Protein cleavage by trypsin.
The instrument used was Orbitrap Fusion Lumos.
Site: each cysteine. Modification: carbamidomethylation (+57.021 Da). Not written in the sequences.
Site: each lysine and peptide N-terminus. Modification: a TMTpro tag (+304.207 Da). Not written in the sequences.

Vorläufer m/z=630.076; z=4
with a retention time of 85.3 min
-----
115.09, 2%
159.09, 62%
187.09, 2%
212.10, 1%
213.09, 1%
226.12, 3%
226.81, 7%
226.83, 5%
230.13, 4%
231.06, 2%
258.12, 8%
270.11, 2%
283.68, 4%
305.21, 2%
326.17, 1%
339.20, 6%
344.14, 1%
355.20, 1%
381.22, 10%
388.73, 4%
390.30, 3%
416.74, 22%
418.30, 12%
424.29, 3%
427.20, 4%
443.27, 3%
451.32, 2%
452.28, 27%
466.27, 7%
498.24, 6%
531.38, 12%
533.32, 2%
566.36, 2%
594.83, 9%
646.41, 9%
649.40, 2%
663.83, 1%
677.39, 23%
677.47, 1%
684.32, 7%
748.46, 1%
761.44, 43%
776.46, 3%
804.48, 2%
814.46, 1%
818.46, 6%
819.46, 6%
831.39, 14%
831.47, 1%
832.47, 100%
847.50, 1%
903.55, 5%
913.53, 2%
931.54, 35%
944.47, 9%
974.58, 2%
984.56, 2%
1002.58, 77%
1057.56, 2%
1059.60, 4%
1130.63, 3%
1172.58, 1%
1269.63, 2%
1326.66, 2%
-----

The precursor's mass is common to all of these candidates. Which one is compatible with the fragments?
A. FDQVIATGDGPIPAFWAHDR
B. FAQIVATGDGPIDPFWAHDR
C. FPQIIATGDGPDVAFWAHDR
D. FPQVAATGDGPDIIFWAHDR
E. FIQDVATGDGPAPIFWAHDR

The peptide is FPQVAATGDGPDIIFWAHDR (D). b and y ions that find a matching peak: 5 for A, 5 for B, 8 for C, 14 for D and 6 for E.

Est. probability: 0.99
Explained peaks: 427.20 (y3), 498.24 (y4), 684.32 (y5), 831.39 (y6), 944.47 (y7), 1057.56 (y8), 1172.58 (y9), 1269.63 (y10), 1326.66 (y11), 663.83 (y11++), 452.28 (b1), 677.39 (b3), 776.46 (b4), 847.50 (b5), 424.29 (a1), 649.40 (a3), 748.46 (a4), 213.09 (PD internal), 226.12 (PQ internal), 230.13 (WA-CO internal), 258.12 (WA internal), 270.11 (DGP internal), 326.17 (PDI internal), 159.09 (Imm-W), 305.21 (cleaved tag)